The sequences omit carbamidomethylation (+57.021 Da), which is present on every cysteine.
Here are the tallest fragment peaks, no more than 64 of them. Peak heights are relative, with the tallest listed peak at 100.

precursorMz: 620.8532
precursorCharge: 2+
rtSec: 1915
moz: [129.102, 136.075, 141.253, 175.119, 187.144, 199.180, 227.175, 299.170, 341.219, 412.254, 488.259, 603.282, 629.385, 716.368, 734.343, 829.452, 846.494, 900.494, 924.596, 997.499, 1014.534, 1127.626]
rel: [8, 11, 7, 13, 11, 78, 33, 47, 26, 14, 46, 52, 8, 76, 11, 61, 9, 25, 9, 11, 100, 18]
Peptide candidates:
1. IINALIDQANR, 0.50
2. IINALLDQANR, 0.50
The sequence fits with Ile and with Leu.
Measured neutral mass: 1239.692 Da
Assignments (first sequence): 175.119: y1 | 199.180: a2 | 227.175: b2 | 299.170: int(INA) | 341.219: b3 | 412.254: b4 | 488.259: y4 | 603.282: y5 | 716.368: y6 | 829.452: y7 | 900.494: y8 | 997.499: y9-17 | 1014.534: y9 | 1127.626: y10

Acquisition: Cleavage enzyme: trypsin. Recorded with HCD fragmentation (instrument: Q Exactive HF).